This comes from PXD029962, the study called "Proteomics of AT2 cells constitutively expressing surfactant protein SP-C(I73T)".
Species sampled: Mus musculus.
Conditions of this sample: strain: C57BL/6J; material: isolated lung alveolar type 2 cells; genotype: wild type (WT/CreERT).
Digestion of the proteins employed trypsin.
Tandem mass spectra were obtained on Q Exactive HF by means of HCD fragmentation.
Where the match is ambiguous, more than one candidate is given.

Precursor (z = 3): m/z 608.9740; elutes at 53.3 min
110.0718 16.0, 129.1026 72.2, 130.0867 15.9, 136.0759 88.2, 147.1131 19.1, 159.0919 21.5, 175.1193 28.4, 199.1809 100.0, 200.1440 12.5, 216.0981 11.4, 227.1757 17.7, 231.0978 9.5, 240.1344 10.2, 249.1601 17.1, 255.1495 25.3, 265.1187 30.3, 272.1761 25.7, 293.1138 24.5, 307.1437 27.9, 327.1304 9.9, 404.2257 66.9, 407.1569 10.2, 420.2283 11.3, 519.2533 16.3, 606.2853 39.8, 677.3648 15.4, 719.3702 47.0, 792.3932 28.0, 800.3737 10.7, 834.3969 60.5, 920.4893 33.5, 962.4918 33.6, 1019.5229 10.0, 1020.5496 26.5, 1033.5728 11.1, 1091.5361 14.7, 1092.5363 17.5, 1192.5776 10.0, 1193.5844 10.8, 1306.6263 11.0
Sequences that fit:
1. LLYENTEKDLSDTQR (confidence 99%)
Modified residues: none
Formula: C77H125N21O30
Theoretical neutral mass: 1823.8901 Da
Precursor mass error: +5.5 ppm
Matched intensity: 61%
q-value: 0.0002
From protein: Testis-specific gene 10 protein (Tsga10, Q6NY15)
Species: Mus musculus
Residues the ladder does not order: Y3-E4, T13-Q14
Peak annotations: 136.0759 imm(Y) | 175.1193 y1 | 199.1809 a2 | 216.0981 internal NT | 227.1757 b2 | 231.0978 internal TE | 265.1187 internal YE-28 | 293.1138 internal YE | 404.2257 y3 | 407.1569 internal YEN | 519.2533 y4 | 606.2853 y5 | 719.3702 y6 | 834.3969 y7 | 962.4918 y8 | 1091.5361 y9 | 1092.5363 y9 isotope | 1192.5776 y10 | 1193.5844 y10 isotope | 1306.6263 y11